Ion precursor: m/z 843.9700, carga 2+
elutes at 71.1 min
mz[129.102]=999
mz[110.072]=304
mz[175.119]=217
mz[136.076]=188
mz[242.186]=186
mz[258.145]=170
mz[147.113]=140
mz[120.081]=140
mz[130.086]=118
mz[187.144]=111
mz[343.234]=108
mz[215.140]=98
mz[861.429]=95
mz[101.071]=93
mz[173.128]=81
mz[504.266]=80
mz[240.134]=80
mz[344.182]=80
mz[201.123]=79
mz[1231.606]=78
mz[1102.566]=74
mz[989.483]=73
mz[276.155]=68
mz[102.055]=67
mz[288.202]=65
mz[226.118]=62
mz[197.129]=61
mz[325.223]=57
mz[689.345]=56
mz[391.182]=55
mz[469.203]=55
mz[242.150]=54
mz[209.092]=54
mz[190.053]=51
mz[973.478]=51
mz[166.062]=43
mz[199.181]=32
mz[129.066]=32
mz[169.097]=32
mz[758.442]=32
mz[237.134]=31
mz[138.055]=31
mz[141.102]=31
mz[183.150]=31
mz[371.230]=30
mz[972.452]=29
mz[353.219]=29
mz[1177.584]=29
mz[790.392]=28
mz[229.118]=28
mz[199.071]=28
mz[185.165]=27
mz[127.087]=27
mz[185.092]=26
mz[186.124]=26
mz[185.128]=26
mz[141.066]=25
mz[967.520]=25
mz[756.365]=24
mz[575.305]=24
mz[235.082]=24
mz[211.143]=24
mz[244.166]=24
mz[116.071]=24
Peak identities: y1 +K 147.11, y2 +E 276.16, y3 +D 391.18, y4 +L 504.27, y5 +A 575.31, y6 +N 689.35, y7 +T 790.39, y8 +A 861.43, y9 +Q 989.48, y10 +I 1102.57, y11 +E 1231.61, b2 +LK 242.19, b3 +T 343.23, y1-H2O 129.10, y1-NH3 130.09, y2-H2O 258.15, b3-H2O 325.22, int. TIE 344.18, imm Q 101.07, imm E 102.06
Call: LKTIEIQATNALDEK - 99%
Chemical formula: C73H127N19O26; Source protein: Leucine zipper transcription factor-like protein 1 (LZTFL1, Q9NQ48); Observed mass: 1685.925 Da; Order not fixed by the main ion series: L1-K2

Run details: Organism of origin: Homo sapiens. Sample details: material: primary fibroblasts; treatment: interleukin 1-beta; extract: cytoplasmic fraction; method: Q Exactive, data-dependent, label-free. The protein sample was treated with trypsin for digestion. Fragmented using HCD.